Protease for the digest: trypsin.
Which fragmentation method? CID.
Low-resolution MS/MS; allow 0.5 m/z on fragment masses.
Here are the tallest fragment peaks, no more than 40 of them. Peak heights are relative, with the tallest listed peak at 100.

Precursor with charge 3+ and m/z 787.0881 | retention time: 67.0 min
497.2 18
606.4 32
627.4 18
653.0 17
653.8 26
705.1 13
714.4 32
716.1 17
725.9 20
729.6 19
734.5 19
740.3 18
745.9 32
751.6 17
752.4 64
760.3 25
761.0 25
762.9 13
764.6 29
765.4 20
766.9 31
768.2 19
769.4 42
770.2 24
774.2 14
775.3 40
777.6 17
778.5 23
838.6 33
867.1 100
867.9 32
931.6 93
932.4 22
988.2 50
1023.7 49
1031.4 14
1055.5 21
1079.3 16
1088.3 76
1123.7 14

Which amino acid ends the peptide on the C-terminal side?
Lysine, i.e. K.

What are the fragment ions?
y10++ = 606.4; b6 = 627.4; b12++ = 653.0; y12++ = 714.4; y19+++ = 725.9; y14++ = 838.6; y15++ = 867.1; y16++ = 931.6; y17++ = 988.2; y18++ = 1023.7; y9 = 1055.5; y19++ = 1088.3; y20++ = 1123.7

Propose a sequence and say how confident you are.
#1 IAEALEGFTSERPELLLQQSK (99%)

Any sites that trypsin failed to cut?
Count: 0.

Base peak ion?
Identity of m/z 867.1: y15++ - the last 15 residues (GFTSERPELLLQQSK), charge 2+.

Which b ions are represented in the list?
b6 and b12.

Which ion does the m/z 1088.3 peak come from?
Peak at m/z 1088.3, assigned y19++: the last 19 residues (EALEGFTSERPELLLQQSK), charge 2+.